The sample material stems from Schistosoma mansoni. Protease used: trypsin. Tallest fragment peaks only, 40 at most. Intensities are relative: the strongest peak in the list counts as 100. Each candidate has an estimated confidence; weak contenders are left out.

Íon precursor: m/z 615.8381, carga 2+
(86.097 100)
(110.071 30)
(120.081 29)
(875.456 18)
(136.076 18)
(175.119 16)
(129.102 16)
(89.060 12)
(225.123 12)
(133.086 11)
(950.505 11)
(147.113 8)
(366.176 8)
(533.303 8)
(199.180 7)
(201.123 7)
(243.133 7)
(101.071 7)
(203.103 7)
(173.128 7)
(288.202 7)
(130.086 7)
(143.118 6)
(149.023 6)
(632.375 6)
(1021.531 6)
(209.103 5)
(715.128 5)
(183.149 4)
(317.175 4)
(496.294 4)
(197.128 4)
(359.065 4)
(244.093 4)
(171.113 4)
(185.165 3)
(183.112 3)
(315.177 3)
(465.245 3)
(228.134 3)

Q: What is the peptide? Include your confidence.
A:
* [Acetyl]-SLINEVASSLR, probability 99%

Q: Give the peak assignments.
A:
* 86.097 = imm L/I
* 875.456 = y8
* 175.119 = y1
* 225.123 = b2-H2O
* 533.303 = y5
* 201.123 = int(SL)
* 243.133 = b2
* 173.128 = int(SL-CO)
* 288.202 = y2
* 143.118 = int(VA-CO)
* 632.375 = y6
* 244.093 = int(NE)
* 171.113 = int(VA)
* 183.112 = int(SL-H2O)
* 228.134 = int(IN)

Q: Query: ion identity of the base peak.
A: Assignment for m/z 86.097: imm L/I, i.e. the immonium ion of leucine or isoleucine.